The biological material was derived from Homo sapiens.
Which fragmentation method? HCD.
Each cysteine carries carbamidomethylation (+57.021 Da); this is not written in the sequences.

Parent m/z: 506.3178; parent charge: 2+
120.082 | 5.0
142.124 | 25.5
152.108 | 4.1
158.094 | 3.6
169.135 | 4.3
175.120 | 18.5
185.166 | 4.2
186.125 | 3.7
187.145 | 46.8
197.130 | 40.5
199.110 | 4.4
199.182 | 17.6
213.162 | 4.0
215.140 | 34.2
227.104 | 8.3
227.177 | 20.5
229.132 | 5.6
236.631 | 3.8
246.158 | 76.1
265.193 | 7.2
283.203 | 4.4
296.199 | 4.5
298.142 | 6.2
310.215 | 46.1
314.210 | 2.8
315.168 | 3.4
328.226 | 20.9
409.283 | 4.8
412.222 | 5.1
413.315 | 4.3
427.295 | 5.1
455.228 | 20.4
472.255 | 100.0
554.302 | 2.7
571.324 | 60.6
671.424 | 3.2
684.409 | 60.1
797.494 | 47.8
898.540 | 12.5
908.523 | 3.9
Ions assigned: 175.120 y1, 246.158 y2, 472.255 y4, 236.631 y4++, 571.324 y5, 684.409 y6, 797.494 y7, 898.540 y8, 215.140 b2, 328.226 b3, 158.094 y1-NH3, 229.132 y2-NH3, 455.228 y4-NH3, 554.302 y5-NH3, 197.130 b2-H2O, 310.215 b3-H2O, 187.145 a2, 185.166 int(LV-CO), 199.110 int(PE-CO), 199.182 int(LL-CO), 213.162 int(LV), 227.104 int(PE), 227.177 int(LL), 298.142 int(PEA), 427.295 int(TLLV)
Potential peptides:
#1 ITLLVPEAR, 99%
Modified residues: none; Precursor error: +8.5 ppm; Share of listed intensity explained: 89%; From protein: BAR/IMD domain-containing adapter protein 2 (BAIAP2, Q9UQB8); Species: Homo sapiens; Observed mass: 1010.621 Da; Order taken from the database: P6-E7